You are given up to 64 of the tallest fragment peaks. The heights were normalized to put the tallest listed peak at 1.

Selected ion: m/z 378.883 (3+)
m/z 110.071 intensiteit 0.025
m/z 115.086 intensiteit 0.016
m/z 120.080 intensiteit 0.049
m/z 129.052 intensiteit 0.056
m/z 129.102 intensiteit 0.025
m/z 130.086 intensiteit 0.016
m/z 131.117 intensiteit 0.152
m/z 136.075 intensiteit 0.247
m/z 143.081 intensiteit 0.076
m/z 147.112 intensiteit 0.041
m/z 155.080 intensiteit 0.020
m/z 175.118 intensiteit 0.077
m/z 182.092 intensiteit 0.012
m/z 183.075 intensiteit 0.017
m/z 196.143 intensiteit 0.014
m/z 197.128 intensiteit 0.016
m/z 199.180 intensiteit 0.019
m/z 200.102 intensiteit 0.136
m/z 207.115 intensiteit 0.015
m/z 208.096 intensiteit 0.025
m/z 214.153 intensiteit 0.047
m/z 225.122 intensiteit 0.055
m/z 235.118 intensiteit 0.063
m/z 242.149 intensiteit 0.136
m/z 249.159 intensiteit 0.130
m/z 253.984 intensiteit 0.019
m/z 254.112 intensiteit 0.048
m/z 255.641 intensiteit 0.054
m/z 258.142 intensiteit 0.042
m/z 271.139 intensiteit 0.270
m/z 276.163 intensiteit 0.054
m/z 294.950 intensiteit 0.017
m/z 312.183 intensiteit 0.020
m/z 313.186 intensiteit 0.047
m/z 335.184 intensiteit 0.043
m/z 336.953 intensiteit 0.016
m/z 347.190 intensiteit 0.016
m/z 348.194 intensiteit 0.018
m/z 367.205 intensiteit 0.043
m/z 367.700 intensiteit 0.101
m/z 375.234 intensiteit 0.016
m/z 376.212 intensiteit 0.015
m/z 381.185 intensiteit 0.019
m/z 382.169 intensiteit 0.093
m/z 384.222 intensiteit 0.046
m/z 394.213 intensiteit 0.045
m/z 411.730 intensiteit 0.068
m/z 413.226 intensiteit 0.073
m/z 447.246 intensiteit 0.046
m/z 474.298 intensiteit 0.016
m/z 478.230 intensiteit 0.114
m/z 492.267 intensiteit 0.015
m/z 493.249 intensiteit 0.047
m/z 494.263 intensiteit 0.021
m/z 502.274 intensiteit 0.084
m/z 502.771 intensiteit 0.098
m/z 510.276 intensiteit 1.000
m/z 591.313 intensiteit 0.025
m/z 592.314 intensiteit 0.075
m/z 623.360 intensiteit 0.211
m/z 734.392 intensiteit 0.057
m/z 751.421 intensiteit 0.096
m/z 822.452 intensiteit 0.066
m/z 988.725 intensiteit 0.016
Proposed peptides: {"LQAAQLPHTGV": 0.90}
Modifications: none | Formula: C50H83N15O15 | Monoisotopic mass: 1133.6193 Da | Explained intensity: 53% | Taxon: Homo sapiens | Neutral mass: 1133.627 Da
Labelled peaks: y3 at 276.163; y4 2+ at 207.115; y5 at 510.276; y5 2+ at 255.641; y6 at 623.360; y6 2+ at 312.183; y7 at 751.421; y7 2+ at 376.212; y8 at 822.452; y8 2+ at 411.730; y9 2+ at 447.246; b2 at 242.149; b3 at 313.186; b4 at 384.222; y3-H2O at 258.142; y5-H2O at 492.267; y7-NH3 at 734.392; y7-H2O 2+ at 367.205; y7-NH3 2+ at 367.700; y10-H2O 2+ at 502.274; y10-NH3 2+ at 502.771; b2-NH3 at 225.122; b5-H2O at 494.263; a2 at 214.153; Imm-H at 110.071

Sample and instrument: Biological source: Homo sapiens. The peptide ions were fragmented by HCD.